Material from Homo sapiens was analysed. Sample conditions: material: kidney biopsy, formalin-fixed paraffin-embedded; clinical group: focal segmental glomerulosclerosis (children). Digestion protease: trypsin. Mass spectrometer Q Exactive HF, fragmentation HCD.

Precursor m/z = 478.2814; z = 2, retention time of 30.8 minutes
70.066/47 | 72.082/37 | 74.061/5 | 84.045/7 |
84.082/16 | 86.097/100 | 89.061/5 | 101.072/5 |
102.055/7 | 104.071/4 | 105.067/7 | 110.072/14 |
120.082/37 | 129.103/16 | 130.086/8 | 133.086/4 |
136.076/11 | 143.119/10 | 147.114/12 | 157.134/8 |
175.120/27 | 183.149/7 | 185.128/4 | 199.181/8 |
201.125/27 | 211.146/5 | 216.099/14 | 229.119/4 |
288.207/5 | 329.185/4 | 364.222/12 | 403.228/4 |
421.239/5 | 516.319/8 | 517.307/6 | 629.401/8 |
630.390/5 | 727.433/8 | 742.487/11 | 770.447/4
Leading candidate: DLPLAQ[+0.9840]GIK
Assignment confidence: 60%
Observed mass: 954.548 Da
Marked peaks: 70.066: P immonium | 84.082: K-NH3 immonium | 86.097: L/I immonium | 129.103: y1-H2O | 130.086: y1-NH3 | 147.114: y1 | 157.134: internal LA-CO | 183.149: internal LP-CO | 185.128: internal LA | 201.125: a2 | 211.146: internal LP | 229.119: b2 | 364.222: y7++ | 421.239: b4-H2O | 517.307: y5 | 630.390: y6 | 727.433: y7